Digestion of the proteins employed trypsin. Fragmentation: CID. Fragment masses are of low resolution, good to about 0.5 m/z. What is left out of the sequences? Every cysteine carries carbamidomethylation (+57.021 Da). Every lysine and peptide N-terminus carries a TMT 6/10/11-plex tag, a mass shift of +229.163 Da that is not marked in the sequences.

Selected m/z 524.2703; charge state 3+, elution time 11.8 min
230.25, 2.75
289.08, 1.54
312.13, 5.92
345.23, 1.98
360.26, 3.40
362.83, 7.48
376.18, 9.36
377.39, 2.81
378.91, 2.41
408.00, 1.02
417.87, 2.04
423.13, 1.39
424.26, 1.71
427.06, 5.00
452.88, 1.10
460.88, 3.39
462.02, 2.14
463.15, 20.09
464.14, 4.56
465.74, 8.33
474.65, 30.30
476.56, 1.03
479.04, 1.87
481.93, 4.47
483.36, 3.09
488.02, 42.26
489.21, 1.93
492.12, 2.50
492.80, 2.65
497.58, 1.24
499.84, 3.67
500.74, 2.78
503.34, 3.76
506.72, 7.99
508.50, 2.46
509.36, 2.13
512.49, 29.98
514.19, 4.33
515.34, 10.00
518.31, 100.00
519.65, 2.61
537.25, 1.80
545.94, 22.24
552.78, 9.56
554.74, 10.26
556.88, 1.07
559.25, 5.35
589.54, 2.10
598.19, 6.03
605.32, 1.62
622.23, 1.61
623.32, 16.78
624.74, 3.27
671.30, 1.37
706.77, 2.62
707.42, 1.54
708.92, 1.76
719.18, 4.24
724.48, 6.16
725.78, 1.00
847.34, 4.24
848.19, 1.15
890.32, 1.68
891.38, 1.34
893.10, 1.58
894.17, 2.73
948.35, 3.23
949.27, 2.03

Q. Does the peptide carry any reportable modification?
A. No, none.

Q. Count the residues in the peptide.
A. 9 residues long.

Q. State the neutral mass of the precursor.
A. The value is 1569.789 Da, the product of (m/z − 1.00728) and 3.

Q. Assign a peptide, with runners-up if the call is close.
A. TEVCQTCSK, firm

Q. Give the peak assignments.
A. 376.18 is y(1), 463.15 is y(2), 623.32 is y(3), 312.13 is y(3)^2, 362.83 is y(4)^2, 506.72 is y(6)^2, 559.25 is b(3), 360.26 is b(4)^2, 847.34 is b(5), 948.35 is b(6), 474.65 is b(6)^2, 554.74 is b(7)^2, 598.19 is b(8)^2, 465.74 is b(6)-H2O^2, 545.94 is b(7)-H2O^2, 518.31 is p-H2O^3, 464.14 is y(2) isotope, 848.19 is b(5) isotope, 949.27 is b(6) isotope

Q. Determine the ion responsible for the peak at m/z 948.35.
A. The peak at m/z 948.35 is b(6): the first 6 residues (TEVCQT), charge 1+.

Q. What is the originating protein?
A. Pre-mRNA-splicing factor RBM22 (RBM22, Q9NW64, Homo sapiens), residues 68 to 76.